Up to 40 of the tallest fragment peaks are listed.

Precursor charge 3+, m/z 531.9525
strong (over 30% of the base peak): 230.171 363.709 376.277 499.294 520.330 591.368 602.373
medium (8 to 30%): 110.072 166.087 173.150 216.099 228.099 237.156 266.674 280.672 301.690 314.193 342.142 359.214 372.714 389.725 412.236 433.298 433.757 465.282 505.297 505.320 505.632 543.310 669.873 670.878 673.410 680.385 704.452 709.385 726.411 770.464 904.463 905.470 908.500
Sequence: [+229.1629]-SRSPS[+79.9663]PAPEK[+229.1629]
Conf.: 98%
Modified residues: a TMT 6/10/11-plex tag on the N-terminus, phosphorylation on S5 and a TMT 6/10/11-plex tag on K10 | Elemental formula: C60[13C]8H115N16[15N]2O23P | Error: +1.7 ppm | Cleavages seen: 7 of 9 | Protein match: Serine/arginine repetitive matrix protein 1 (Srrm1, Q52KI8) | Location: 207-216 | Taxon: Mus musculus
Identified fragments:
230.171 intact tag
237.156 b(2)^2
280.672 b(3)^2
301.690 y(3)^2
363.709 b(5)-H3PO4^2
376.277 y(1)
412.236 b(6)-H3PO4^2
499.294 parent-H3PO4^3
505.320 y(2)
543.310 b(3)-NH3
602.373 y(3)
673.410 y(4)
726.411 b(5)-H3PO4
770.464 y(5)

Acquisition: This sample is of Mus musculus origin.